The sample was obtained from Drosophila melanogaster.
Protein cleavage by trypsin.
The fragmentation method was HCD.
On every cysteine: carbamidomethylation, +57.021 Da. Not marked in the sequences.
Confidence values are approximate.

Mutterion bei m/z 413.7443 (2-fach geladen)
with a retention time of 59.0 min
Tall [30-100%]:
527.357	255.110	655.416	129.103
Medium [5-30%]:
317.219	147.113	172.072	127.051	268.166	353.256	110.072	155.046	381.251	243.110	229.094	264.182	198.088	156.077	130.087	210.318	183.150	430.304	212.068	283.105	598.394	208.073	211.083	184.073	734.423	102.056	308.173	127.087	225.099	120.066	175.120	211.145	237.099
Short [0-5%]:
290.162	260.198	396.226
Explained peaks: 129.103 y1-H2O; 130.087 y1-NH3; 147.113 y1; 155.046 b2-NH3; 172.072 b2; 183.150 int PI-CO; 211.083 b3-H2O; 211.145 int PI; 212.068 b3-NH3; 229.094 b3; 243.110 int NGA; 260.198 y2; 264.182 y5++; 268.166 int PIG; 283.105 b4-NH3; 317.219 y3; 381.251 int PIGI; 430.304 y4; 527.357 y5; 598.394 y6; 655.416 y7
Possible sequences:
1) GNGAPIGIK (confidence 99%)
Modified residues: none; Monoisotopic mass: 825.4709 Da; Intensity explained: 65%; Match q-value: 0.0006; Source protein: Catalase (Cat, P17336); Position in protein: 28-36; Organism: Drosophila melanogaster; Observed mass: 825.474 Da; Specificity: one end was not made by the enzyme; Residues the ladder does not order: G1-N2